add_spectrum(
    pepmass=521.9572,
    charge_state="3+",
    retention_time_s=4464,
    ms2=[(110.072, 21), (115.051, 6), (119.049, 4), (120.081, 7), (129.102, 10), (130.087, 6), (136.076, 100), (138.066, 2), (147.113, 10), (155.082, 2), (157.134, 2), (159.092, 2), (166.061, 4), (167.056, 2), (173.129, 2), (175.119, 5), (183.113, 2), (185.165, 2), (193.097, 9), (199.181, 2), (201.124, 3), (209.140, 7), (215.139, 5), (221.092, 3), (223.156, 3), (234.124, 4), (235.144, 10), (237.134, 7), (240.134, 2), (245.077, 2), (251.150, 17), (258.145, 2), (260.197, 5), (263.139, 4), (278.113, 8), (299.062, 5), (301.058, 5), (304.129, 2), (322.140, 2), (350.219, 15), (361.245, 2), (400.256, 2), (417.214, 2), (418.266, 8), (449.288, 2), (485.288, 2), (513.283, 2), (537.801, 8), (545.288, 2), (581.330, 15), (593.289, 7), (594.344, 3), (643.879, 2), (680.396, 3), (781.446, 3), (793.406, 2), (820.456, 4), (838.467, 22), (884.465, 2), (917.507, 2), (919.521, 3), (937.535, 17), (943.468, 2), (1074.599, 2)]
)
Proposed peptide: GGYVLHVGTVYGTLK
Probability correct: 0.99
Also possible: none
PTMs: none
Theoretical neutral mass: 1562.8457 Da
Precursor mass error: +2.6 ppm
Share of listed intensity explained: 83%
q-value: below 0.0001
Source protein: Alanine--tRNA ligase (AARS, A0A8C4ETP0)
Residues: 606-620
Species: Dicentrarchus labrax
Fragment matches: 110.072: imm. H, 115.051: b2, 129.102: y1-H2O, 130.087: y1-NH3, 136.076: imm. Y, 147.113: y1, 193.097: int(GY-CO), 201.124: y4-NH3++, 209.140: int(HV-CO), 215.139: int(TL), 221.092: int(GY), 223.156: int(LH-CO), 235.144: int(YV-CO), 237.134: int(HV), 240.134: int(VGT-H2O), 251.150: int(LH), 258.145: int(VGT), 260.197: y2, 263.139: int(YV), 278.113: b3, 304.129: int(YGT-H2O), 322.140: int(YGT), 350.219: int(VLH), 361.245: y3, 400.256: y4-H2O, 418.266: y4, 449.288: int(VLHV), 513.283: int(YVLH), 537.801: y10++, 581.330: y5, 594.344: y11++, 643.879: y12++, 680.396: y6, 781.446: y7, 820.456: y8-H2O, 838.467: y8, 884.465: b9, 919.521: y9-H2O, 937.535: y9, 1074.599: y10

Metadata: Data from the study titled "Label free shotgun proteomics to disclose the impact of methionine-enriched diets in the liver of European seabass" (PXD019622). The sample comes from Dicentrarchus labrax. Recorded for this sample: material: liver; time: 85 days of feeding. enzyme=trypsin. Run on Q Exactive.